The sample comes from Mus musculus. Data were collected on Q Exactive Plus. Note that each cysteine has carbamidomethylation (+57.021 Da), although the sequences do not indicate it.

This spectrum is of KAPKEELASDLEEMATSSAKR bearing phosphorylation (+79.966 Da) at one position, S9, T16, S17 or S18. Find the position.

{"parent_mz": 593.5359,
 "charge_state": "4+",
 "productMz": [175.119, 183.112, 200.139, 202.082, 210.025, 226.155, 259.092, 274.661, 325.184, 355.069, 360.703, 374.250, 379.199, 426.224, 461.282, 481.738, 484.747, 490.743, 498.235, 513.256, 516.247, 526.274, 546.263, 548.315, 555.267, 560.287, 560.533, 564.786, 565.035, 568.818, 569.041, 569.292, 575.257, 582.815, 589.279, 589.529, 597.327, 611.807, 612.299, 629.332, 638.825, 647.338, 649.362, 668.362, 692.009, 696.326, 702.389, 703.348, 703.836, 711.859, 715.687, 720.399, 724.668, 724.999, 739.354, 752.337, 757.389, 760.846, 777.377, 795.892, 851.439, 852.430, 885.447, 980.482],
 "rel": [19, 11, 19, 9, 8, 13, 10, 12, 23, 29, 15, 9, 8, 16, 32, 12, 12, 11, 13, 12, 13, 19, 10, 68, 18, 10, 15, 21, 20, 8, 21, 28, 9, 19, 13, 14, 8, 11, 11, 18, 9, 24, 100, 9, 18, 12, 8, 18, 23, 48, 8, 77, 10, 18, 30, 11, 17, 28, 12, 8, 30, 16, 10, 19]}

What is seen for y6 at 649.362, y7 at 720.399 and y8 at 851.439 fits S9 and does not fit T16. With the modification on S9 there is a fit to y5 at 548.315, y6 at 649.362 and y7 at 720.399; with it on S17 there is not. S9 fits y5 at 548.315, y6 at 649.362 and y7 at 720.399; the alternative, S18, fails to. The modification is placed on S9, which gives KAPKEELAS(+79.97)DLEEMATSSAKR.

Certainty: 99%
Ion assignments: y1 (175.12), b2-NH3 (183.11), b2 (200.14), int PK (226.16), int EE (259.09), y5++ (274.66), y6++ (325.18), y7++ (360.70), y3 (374.25), y8++ (426.22), y4 (461.28), y9-H2O++ (481.74), y9++ (490.74), b10-H3PO4++ (526.27), y10-H2O++ (546.26), y5 (548.32), y10++ (555.27), prec-H3PO4++++ (569.04), prec-H3PO4++++ M+1 (569.29), b10++ (575.26), b11-H3PO4++ (582.82), prec-NH3++++ (589.28), prec-NH3++++ M+1 (589.53), int PKEEL (597.33), y11++ (611.81), y11++ M+1 (612.30), b12-H3PO4++ (647.34), y6 (649.36), int PKEELA (668.36), b12++ (696.33), y7-H2O (702.39), y13-H3PO4++ (703.84), b13-H3PO4++ (711.86), y7 (720.40), y19+++ (724.67), y19+++ M+1 (725.00), y14-H3PO4++ (739.35), b13-NH3++ (752.34), b13++ (760.85), b14-H3PO4++ (777.38), y15-H3PO4++ (795.89), y8 (851.44), y8 M+1 (852.43), y9 (980.48)